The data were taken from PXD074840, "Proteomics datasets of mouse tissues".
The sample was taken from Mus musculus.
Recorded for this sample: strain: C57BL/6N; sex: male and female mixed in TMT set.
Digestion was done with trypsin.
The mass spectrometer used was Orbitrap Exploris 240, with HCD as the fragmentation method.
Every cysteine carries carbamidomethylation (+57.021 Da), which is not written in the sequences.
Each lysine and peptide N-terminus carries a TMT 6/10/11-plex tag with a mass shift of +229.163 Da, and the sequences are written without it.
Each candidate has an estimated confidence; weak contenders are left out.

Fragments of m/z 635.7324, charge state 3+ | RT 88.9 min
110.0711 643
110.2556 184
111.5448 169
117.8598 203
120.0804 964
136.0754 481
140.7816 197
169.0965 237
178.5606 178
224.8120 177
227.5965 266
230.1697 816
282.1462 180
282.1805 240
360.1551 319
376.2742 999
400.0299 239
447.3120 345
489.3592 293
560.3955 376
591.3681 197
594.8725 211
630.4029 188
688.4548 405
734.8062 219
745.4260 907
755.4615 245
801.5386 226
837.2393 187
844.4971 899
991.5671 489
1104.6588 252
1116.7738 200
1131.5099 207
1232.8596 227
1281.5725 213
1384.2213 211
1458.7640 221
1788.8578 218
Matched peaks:
| m/z | ion |
|---|---|
| 376.2742 | y1 |
| 447.3120 | y2 |
| 560.3955 | y3 |
| 688.4548 | y5 |
| 801.5386 | y6 |
| 630.4029 | b4 |
| 745.4260 | b5 |
| 844.4971 | b6 |
| 991.5671 | b7 |
| 1104.6588 | b8 |
| 120.0804 | Imm-F |
| 230.1697 | cleaved tag |
Possible peptides: {"LSSLDVFIIGAIAK": "99%"}
Formula: C84[13C]8H155N17[15N]2O23
Precursor error: +0.1 ppm
Share of listed intensity explained: 51%
Backbone bonds with an ion: 9 of 13
Taxon: Mus musculus
Observed mass: 1904.175 Da